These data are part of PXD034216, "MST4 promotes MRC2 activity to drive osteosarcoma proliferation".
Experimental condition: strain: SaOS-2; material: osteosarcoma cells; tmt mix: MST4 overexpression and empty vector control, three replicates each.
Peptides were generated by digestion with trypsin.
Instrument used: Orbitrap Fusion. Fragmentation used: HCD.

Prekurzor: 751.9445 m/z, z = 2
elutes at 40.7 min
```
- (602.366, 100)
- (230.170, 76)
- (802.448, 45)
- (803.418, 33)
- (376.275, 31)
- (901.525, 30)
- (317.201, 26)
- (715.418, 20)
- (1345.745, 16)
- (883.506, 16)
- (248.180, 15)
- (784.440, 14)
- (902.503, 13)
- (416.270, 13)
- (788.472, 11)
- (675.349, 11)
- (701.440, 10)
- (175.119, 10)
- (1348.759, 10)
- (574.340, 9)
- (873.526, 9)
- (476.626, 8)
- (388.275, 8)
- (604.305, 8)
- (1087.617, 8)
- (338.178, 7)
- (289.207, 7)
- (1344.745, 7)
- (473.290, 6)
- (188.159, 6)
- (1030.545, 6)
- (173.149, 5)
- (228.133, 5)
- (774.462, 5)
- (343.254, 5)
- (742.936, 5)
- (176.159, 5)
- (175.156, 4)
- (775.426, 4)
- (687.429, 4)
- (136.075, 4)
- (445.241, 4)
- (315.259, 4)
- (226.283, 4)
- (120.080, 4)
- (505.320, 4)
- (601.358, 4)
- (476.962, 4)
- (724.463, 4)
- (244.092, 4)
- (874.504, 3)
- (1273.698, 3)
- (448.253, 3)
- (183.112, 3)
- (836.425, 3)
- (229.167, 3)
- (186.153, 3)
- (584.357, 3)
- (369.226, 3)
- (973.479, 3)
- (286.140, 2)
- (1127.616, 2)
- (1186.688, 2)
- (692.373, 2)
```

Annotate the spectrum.
y1 (376.28) | y2 (505.32) | y3 (602.37) | y4 (701.44) | y5 (788.47) | y8 (1087.62) | y9 (1186.69) | b1 (317.20) | b2 (416.27) | b3 (473.29) | b5 (715.42) | b6 (802.45) | b7 (901.53) | b9 (1127.62) | y3-H2O (584.36) | b6-H2O (784.44) | b7-H2O (883.51) | a1 (289.21) | a2 (388.28) | a7 (873.53) | p-H2O++ (742.94) | internal-VGE (286.14) | intact tag (230.17)

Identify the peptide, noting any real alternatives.
[+229.1629]-SVGELSVPEK[+229.1629]
Reliability: almost certain

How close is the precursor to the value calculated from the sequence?
m/z (calc) = 751.9452; error = -0.9 ppm.

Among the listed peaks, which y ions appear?
y1, y2, y3, y4, y5, y8 and y9.

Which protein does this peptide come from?
Erythroid differentiation-related factor 1 (EDRF1, Q3B7T1), residues 569 to 578.